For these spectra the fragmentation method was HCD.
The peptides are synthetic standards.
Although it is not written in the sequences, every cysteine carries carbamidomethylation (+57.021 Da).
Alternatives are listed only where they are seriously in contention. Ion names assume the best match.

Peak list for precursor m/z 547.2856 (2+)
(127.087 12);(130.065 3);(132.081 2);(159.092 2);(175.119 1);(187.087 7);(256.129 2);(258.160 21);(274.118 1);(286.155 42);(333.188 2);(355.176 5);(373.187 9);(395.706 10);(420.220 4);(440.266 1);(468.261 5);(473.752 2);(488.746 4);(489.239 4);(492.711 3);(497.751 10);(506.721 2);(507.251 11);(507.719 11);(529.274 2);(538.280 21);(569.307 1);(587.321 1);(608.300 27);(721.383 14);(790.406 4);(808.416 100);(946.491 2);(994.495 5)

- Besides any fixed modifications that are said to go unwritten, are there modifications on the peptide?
  No, none.

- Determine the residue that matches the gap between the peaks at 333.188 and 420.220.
  That is a gap of 87.032, so it matches serine (S) (residue mass 87.032).

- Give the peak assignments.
  808.416 [y8]; 286.155 [b2]; 608.300 [y6]; 538.280 [parent-H2O++]; 258.160 [a2]; 721.383 [y7]; 507.251 [y5]; 497.751 [y9++]; 395.706 [y8-H2O++]; 373.187 [b3]; 994.495 [y9]; 468.261 [b4-H2O]; 355.176 [b3-H2O]; 790.406 [y8-H2O]; 488.746 [y9-H2O++]; 489.239 [y5-H2O]; 420.220 [y4]; 159.092 [Imm-W]; 333.188 [y3]; 274.118 [internal WS]; 587.321 [b5]; 569.307 [b5-H2O]; 175.119 [y1]

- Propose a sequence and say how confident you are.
  VWSLTSSSAR
ID confidence: firm

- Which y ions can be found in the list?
  y1, y3, y4, y5, y6, y7, y8 and y9.